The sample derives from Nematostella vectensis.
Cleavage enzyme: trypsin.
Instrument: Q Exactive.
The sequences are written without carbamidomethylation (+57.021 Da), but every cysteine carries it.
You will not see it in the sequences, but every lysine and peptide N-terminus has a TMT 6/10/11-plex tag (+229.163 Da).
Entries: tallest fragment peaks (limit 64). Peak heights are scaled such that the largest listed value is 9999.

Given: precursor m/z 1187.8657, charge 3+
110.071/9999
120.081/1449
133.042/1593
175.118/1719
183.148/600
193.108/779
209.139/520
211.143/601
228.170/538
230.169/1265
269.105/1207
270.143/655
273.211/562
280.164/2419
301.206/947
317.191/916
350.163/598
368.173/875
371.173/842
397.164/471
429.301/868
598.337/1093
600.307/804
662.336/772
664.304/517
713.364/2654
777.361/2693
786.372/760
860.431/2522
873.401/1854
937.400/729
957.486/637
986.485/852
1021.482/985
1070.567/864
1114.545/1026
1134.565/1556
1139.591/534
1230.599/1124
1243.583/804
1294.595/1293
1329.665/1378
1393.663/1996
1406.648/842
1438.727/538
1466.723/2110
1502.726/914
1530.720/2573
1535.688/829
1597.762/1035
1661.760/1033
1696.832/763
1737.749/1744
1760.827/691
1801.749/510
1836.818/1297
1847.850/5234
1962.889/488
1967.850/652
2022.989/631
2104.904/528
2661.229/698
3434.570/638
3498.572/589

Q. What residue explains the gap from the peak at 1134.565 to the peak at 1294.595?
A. Taking the difference yields 160.030, in agreement with cysteine (C) with carbamidomethylation, residue mass 160.031.

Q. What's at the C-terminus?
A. Arginine (R).

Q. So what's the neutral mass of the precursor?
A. M = (m/z − 1.00728) × 3 = 3560.575 Da.

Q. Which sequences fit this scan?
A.
#1 AM(ox)VDDFPLCVHMVSDEYEQLSGEAM(ox)EAAR: firm, 99%

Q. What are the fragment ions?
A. y1 (175.118) | y3 (317.191) | y6 (664.304) | y9 (937.400) | y16 (1801.749) | b1 (301.206) | b4 (662.336) | b5 (777.361) | b7 (1021.482) | b8 (1134.565) | b9 (1294.595) | b10 (1393.663) | b11 (1530.720) | b12 (1661.760) | b13 (1760.827) | b14 (1847.850) | b15 (1962.889) | y6-CH4SO (600.307) | y8-CH4SO (786.372) | y9-CH4SO (873.401) | y10-CH4SO (986.485) | y11-CH4SO (1114.545) | y12-CH4SO (1243.583) | y13-CH4SO (1406.648) | y14-CH4SO (1535.688) | y16-CH4SO (1737.749) | y17-CH4SO (1836.818) | y18-CH4SO (1967.850) | y19-CH4SO (2104.904) | b4-CH4SO (598.337) | b5-CH4SO (713.364) | b6-CH4SO (860.431) | b7-CH4SO (957.486) | b8-CH4SO (1070.567) | b9-CH4SO (1230.599) | b10-CH4SO (1329.665) | b11-CH4SO (1466.723) | b12-CH4SO (1597.762) | b13-CH4SO (1696.832) | a1 (273.211) | a11 (1502.726) | int(PL-CO) (183.148) | int(PL) (211.143) | int(HM) (269.105) | int(VHM) (368.173) | int(PLC) (371.173) | int(CVH) (397.164) | imm. H (110.071) | imm. F (120.081) | imm. C(cam) (133.042) | whole tag (230.169)